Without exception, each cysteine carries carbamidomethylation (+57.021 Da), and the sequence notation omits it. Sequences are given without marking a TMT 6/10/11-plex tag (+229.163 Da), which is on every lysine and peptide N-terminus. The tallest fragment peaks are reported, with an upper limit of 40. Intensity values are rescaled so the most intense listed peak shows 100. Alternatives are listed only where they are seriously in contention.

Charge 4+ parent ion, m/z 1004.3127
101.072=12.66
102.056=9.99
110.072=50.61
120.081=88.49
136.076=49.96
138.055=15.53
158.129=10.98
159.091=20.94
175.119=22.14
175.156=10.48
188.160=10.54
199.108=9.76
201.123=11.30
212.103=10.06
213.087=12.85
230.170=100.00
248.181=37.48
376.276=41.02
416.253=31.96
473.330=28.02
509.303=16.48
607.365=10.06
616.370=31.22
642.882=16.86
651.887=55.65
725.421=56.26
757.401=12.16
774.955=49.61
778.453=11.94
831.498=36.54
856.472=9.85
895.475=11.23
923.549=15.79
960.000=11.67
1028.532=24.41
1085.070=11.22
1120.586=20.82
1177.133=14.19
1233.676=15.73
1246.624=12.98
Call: EKDVSLTAFVLIALHEAKDICEAQVNSLGR (fairly confident, 90%)
Mass error: -0.3 ppm; Precursor neutral mass: 4013.222 Da; Residues the ladder does not order: E1-D3, V4-S5, L6-T7, A17-D19, I20-G29
Peak labels:
175.119 → y1
1246.624 → y11
895.475 → y14++
960.000 → y15++
1028.532 → y16++
1085.070 → y17++
1120.586 → y18++
1177.133 → y19++
1233.676 → y20++
831.498 → b3
416.253 → b3++
509.303 → b5++
616.370 → b7++
651.887 → b8++
725.421 → b9++
774.955 → b10++
607.365 → b7-H2O++
642.882 → b8-H2O++
201.123 → internal SL
101.072 → imm(Q)
102.056 → imm(E)
110.072 → imm(H)
120.081 → imm(F)
230.170 → tag ion

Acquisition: This one is from Bos taurus. The proteins underwent trypsin digestion. Instrument | Q Exactive.